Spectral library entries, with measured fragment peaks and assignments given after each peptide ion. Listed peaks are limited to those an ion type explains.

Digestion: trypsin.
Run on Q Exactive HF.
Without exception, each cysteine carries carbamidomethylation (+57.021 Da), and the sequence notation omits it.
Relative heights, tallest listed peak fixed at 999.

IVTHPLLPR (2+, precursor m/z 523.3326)
m/z=74.061 rel=37 ann=imm(T)
m/z=86.097 rel=936 ann=imm(L/I)
m/z=110.072 rel=550 ann=imm(H)
m/z=173.129 rel=82 ann=internal VT-CO
m/z=175.120 rel=128 ann=y_1
m/z=185.165 rel=324 ann=a_2
m/z=201.124 rel=72 ann=internal VT
m/z=211.120 rel=119 ann=internal TH-CO
m/z=211.145 rel=34 ann=internal PL
m/z=213.160 rel=182 ann=b_2
m/z=221.104 rel=30 ann=internal TH-H2O
m/z=235.120 rel=27 ann=internal HP
m/z=239.114 rel=285 ann=internal TH
m/z=255.146 rel=88 ann=y_2-NH3
m/z=272.173 rel=85 ann=y_2
m/z=298.201 rel=44 ann=y_5++
m/z=314.209 rel=28 ann=b_3
m/z=366.730 rel=157 ann=y_6++
m/z=385.257 rel=32 ann=y_3
m/z=417.256 rel=82 ann=y_7++
m/z=423.273 rel=82 ann=a_4
m/z=433.258 rel=31 ann=b_4-H2O
m/z=451.269 rel=50 ann=b_4
m/z=466.789 rel=52 ann=y_8++
m/z=498.342 rel=33 ann=y_4
m/z=595.394 rel=999 ann=y_5
m/z=732.454 rel=113 ann=y_6
m/z=833.501 rel=252 ann=y_7
m/z=932.571 rel=27 ann=y_8
Reliability: firm

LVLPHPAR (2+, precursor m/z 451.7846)
m/z=70.066 rel=265 ann=imm(P)
m/z=72.082 rel=312 ann=imm(V)
m/z=86.097 rel=999 ann=imm(L/I)
m/z=110.072 rel=88 ann=imm(H)
m/z=158.093 rel=27 ann=y_1-NH3
m/z=169.098 rel=36 ann=internal PA
m/z=175.119 rel=198 ann=y_1
m/z=185.165 rel=514 ann=a_2
m/z=207.125 rel=25 ann=internal PH-CO
m/z=213.160 rel=503 ann=b_2
m/z=235.120 rel=171 ann=internal PH
m/z=240.638 rel=244 ann=y_4++
m/z=289.164 rel=347 ann=y_5++
m/z=326.185 rel=57 ann=y_3-NH3
m/z=343.210 rel=290 ann=y_3
m/z=345.707 rel=72 ann=y_6++
m/z=348.204 rel=26 ann=internal LPH
m/z=480.270 rel=74 ann=y_4
m/z=577.322 rel=579 ann=y_5
m/z=690.408 rel=165 ann=y_6
m/z=789.473 rel=38 ann=y_7
Reliability: firm

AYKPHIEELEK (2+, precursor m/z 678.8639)
m/z=102.055 rel=24 ann=imm(E)
m/z=110.072 rel=44 ann=imm(H)
m/z=129.103 rel=999 ann=y_1-H2O
m/z=130.087 rel=64 ann=y_1-NH3
m/z=136.076 rel=82 ann=imm(Y)
m/z=147.113 rel=114 ann=y_1
m/z=207.113 rel=117 ann=a_2
m/z=258.145 rel=44 ann=y_2-H2O
m/z=276.157 rel=30 ann=y_2
m/z=348.204 rel=20 ann=internal PHI
m/z=389.241 rel=15 ann=y_3
m/z=449.243 rel=17 ann=y_7++
m/z=477.246 rel=19 ann=internal PHIE
m/z=497.767 rel=17 ann=y_8++
m/z=518.284 rel=17 ann=y_4
m/z=561.813 rel=15 ann=y_9++
m/z=606.293 rel=42 ann=internal PHIEE
m/z=647.326 rel=21 ann=y_5
m/z=719.372 rel=35 ann=internal PHIEEL
m/z=760.414 rel=32 ann=y_6
m/z=897.473 rel=30 ann=y_7
m/z=976.514 rel=10 ann=y_8-H2O
m/z=994.523 rel=134 ann=y_8
Reliability: firm

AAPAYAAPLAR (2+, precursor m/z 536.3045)
m/z=86.097 rel=999 ann=imm(L/I)
m/z=115.087 rel=321 ann=a_2
m/z=136.076 rel=502 ann=imm(Y)
m/z=143.082 rel=150 ann=b_2
m/z=175.120 rel=466 ann=y_1
m/z=240.134 rel=294 ann=b_3
m/z=311.171 rel=111 ann=b_4
m/z=332.161 rel=225 ann=internal PAY
m/z=403.198 rel=151 ann=internal APAY
m/z=439.268 rel=142 ann=y_4-NH3
m/z=456.295 rel=375 ann=y_4
m/z=465.264 rel=195 ann=y_9++
m/z=474.236 rel=85 ann=b_5
m/z=527.332 rel=412 ann=y_5
m/z=598.369 rel=660 ann=y_6
m/z=761.433 rel=981 ann=y_7
m/z=832.469 rel=595 ann=y_8
m/z=929.525 rel=141 ann=y_9
Reliability: firm